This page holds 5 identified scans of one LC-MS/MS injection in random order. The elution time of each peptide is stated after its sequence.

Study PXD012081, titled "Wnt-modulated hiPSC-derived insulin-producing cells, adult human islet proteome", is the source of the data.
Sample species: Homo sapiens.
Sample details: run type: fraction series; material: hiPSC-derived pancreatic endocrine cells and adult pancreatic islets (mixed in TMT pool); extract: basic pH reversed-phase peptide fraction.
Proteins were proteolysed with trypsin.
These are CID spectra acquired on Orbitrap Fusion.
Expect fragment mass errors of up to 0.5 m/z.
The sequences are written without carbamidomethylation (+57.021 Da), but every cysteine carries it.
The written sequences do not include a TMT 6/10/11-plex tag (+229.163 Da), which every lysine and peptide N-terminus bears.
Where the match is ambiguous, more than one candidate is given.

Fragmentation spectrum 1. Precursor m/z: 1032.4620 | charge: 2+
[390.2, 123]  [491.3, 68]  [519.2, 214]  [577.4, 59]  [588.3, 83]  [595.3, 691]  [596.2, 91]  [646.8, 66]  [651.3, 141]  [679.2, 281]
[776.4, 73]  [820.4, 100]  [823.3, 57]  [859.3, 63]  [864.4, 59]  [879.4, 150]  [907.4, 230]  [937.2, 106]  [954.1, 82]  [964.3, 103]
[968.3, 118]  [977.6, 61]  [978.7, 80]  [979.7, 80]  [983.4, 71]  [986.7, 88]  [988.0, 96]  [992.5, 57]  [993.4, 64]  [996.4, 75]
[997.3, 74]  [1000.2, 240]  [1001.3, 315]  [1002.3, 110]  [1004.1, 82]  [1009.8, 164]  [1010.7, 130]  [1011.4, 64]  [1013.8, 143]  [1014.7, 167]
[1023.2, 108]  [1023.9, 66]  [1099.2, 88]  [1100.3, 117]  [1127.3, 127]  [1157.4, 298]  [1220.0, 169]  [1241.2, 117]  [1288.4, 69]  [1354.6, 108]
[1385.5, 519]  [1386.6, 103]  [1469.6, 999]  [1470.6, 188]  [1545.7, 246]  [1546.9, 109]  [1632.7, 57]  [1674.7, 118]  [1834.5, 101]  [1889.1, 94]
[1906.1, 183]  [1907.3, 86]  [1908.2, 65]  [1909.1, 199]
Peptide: CECPMGYNLDYTGVR
Confidence: 99%
Could also be: none
Fragment annotation: 390.2 (b1); 491.3 (a2); 519.2 (b2); 577.4 (y5-H2O); 595.3 (y5); 596.2 (y5 M+1); 651.3 (a3); 679.2 (b3); 776.4 (b4); 823.3 (y7); 879.4 (a5); 907.4 (b5); 937.2 (y8); 964.3 (b6); 1023.2 (prec-H2O^2); 1100.3 (y9); 1127.3 (b7); 1157.4 (y10); 1241.2 (b8); 1288.4 (y11); 1354.6 (b9); 1385.5 (y12); 1386.6 (y12 M+1); 1469.6 (b10); 1470.6 (b10 M+1); 1545.7 (y13); 1546.9 (y13 M+1); 1632.7 (b11); 1674.7 (y14)
RT: 84.4 min

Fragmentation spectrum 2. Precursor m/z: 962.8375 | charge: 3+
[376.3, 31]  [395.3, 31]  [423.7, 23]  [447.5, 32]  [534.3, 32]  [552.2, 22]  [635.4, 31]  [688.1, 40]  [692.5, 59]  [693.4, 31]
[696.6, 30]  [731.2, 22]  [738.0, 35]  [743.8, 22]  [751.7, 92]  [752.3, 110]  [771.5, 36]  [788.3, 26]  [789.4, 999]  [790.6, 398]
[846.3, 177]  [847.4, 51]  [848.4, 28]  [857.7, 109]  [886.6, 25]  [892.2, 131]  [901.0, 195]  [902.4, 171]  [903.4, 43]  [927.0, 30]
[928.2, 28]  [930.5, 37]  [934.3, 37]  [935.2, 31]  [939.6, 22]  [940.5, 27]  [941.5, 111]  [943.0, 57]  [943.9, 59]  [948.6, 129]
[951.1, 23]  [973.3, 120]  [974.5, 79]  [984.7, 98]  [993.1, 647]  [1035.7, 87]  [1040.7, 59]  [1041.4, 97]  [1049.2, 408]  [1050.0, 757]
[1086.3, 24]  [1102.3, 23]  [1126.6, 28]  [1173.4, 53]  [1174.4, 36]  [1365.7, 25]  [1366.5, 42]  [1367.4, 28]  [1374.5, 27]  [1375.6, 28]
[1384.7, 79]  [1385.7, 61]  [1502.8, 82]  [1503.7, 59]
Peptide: SREEDQQASNQPNSIALPGTSAK
Confidence: 99%
Could also be: none
Fragment annotation: 376.3 (y1); 395.3 (y6^2); 423.7 (b5^2); 447.5 (y2); 534.3 (y3); 635.4 (y4); 692.5 (y5); 693.4 (y5 M+1); 731.2 (b4); 752.3 (b11^2); 771.5 (y6-H2O); 789.4 (y6); 790.6 (y6 M+1); 846.3 (b5); 847.4 (b5 M+1); 901.0 (b14^2); 902.4 (y7); 903.4 (y7 M+1); 948.6 (b15-H2O^2 or y17-NH3^2); 973.3 (y8); 993.1 (b16^2); 1050.0 (b17^2); 1126.6 (b19^2); 1374.5 (b10); 1375.6 (b10 M+1); 1384.7 (y12); 1385.7 (y12 M+1); 1502.8 (b11); 1503.7 (b11 M+1)
RT: 49.0 min

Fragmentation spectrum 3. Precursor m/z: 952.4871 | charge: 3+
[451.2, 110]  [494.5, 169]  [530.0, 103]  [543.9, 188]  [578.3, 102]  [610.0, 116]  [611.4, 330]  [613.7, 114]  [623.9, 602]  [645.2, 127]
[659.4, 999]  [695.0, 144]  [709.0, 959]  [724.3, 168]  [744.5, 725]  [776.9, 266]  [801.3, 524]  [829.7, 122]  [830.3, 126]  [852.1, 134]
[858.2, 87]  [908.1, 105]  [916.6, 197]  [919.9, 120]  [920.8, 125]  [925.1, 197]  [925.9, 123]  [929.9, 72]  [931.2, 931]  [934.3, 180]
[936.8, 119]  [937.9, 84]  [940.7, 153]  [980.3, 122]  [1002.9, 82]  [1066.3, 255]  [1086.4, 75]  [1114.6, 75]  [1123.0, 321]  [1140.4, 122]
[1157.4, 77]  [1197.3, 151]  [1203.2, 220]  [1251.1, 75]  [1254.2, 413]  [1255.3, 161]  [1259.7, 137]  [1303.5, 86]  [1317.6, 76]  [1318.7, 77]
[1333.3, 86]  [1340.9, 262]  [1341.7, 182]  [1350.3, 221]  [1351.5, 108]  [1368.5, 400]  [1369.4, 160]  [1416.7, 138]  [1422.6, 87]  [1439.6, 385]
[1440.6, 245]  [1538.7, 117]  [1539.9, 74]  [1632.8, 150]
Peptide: QKGTNVCAVANGGCQQLCLYR
Confidence: 99%
Could also be: none
Fragment annotation: 451.2 (y3); 494.5 (b5^2); 543.9 (b6^2); 611.4 (y4); 623.9 (b7^2); 659.4 (b8^2); 709.0 (b9^2); 724.3 (y5); 744.5 (a3 or b10^2); 801.3 (b11^2); 830.3 (b12^2); 852.1 (y6); 858.2 (b13^2); 980.3 (y7); 1002.9 (b15^2); 1066.3 (b16^2); 1086.4 (b6); 1123.0 (b17^2); 1140.4 (y8); 1197.3 (y9); 1203.2 (b18^2); 1254.2 (y10); 1255.3 (y10 M+1); 1259.7 (b19^2); 1317.6 (b8); 1318.7 (b8 M+1); 1340.9 (b20^2); 1368.5 (y11); 1369.4 (y11 M+1); 1416.7 (b9); 1422.6 (y12-NH3); 1439.6 (y12); 1440.6 (y12 M+1); 1538.7 (y13); 1539.9 (y13 M+1)
RT: 77.1 min

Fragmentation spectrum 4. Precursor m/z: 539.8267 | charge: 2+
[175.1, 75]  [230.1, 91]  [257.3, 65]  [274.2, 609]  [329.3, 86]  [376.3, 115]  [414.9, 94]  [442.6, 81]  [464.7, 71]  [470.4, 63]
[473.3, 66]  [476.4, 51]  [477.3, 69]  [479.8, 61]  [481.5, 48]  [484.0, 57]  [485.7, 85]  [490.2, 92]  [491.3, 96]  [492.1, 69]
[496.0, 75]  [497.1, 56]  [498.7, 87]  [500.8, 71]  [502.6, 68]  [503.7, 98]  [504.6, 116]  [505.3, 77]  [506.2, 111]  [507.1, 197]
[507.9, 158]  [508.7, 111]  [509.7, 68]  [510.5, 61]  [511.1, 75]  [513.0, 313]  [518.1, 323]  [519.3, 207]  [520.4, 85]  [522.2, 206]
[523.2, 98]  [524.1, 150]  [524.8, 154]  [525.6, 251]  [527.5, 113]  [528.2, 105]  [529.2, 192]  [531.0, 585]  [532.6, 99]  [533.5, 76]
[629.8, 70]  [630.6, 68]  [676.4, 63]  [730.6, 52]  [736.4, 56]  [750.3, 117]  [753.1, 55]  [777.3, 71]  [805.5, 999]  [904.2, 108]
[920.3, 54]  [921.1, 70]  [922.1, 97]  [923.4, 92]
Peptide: VISFEVR
Confidence: 95%
Could also be: none
Fragment annotation: 175.1 (y1); 274.2 (y2); 329.3 (b1); 529.2 (b3); 531.0 (prec-H2O^2); 676.4 (b4); 750.3 (y6); 805.5 (b5)
RT: 79.8 min

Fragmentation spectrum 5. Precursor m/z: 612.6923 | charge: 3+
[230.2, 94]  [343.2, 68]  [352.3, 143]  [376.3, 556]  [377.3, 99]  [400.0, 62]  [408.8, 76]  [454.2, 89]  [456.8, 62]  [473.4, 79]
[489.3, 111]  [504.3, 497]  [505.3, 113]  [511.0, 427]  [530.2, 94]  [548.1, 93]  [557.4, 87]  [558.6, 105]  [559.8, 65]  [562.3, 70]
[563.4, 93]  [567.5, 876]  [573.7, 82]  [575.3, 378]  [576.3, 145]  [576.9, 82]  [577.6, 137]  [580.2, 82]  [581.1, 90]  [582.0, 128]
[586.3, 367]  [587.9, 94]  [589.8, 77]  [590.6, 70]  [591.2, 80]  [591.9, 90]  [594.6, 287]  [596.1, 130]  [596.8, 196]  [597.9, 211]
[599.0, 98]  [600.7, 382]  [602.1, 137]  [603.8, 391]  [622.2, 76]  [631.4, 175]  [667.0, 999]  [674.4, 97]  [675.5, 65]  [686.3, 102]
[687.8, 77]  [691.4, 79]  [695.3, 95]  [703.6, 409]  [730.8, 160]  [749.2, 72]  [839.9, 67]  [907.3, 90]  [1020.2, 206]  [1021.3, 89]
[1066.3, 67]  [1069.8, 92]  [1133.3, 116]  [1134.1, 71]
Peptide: ALTYNDLIQAQK
Confidence: 99%
Could also be: none
Fragment annotation: 352.3 (y4^2); 376.3 (y1); 377.3 (y1 M+1); 408.8 (y5^2); 454.2 (b6^2); 504.3 (y2); 505.3 (y2 M+1); 511.0 (b7^2); 557.4 (y3-H2O); 567.5 (b8^2); 575.3 (y3); 576.3 (y3 M+1); 580.2 (y8^2); 622.2 (b9-H2O^2); 631.4 (b9^2); 667.0 (b10^2); 686.3 (y4-NH3); 703.6 (y4); 730.8 (b11^2); 907.3 (b6)
RT: 113.3 min